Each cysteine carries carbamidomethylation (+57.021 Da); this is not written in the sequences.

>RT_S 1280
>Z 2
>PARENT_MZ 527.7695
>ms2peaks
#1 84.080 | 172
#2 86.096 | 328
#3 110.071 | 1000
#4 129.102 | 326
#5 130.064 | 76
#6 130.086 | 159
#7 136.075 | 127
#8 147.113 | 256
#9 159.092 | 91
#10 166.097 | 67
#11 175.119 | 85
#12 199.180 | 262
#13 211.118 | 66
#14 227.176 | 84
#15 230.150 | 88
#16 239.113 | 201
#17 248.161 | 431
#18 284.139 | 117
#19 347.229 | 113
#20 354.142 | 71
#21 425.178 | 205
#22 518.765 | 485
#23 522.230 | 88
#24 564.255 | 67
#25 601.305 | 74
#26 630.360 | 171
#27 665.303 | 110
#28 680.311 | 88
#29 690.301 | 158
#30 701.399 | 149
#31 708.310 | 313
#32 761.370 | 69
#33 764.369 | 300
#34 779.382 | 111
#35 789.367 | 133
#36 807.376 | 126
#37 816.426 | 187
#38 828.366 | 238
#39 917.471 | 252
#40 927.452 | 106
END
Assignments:
y1 +K	147.113
y2 +T	248.161
y3 +V	347.229
y5 +PW	630.360
y6 +A	701.399
y7 +D	816.426
y8 +T	917.471
b2 +HT	239.113
b3 +D	354.142
b4 +A	425.178
b5 +P	522.230
b6 +W	708.310
b7 +V	807.376
y1-H2O	129.102
y1-NH3	130.086
y2-H2O	230.150
b6-H2O	690.301
b7-H2O	789.367
a2	211.118
a6	680.311
a7	779.382
prec-H2O^2	518.765
int PW	284.139
imm. K-NH3	84.080
imm. H	110.071
imm. W	159.092
Likeliest peptide: HTDAPWVTK (firm)
Calculated monoisotopic mass: 1053.5243 Da; Precursor error: +0.1 ppm; Neutral mass: 1053.524 Da

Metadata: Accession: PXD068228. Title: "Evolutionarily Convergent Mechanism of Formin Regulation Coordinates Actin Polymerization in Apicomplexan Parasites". In terms of species, the sample is from Toxoplasma gondii ME49. The sample: strain: ME49; extract: in-gel tryptic digest. Digestion enzyme: trypsin. The data come from Orbitrap Eclipse.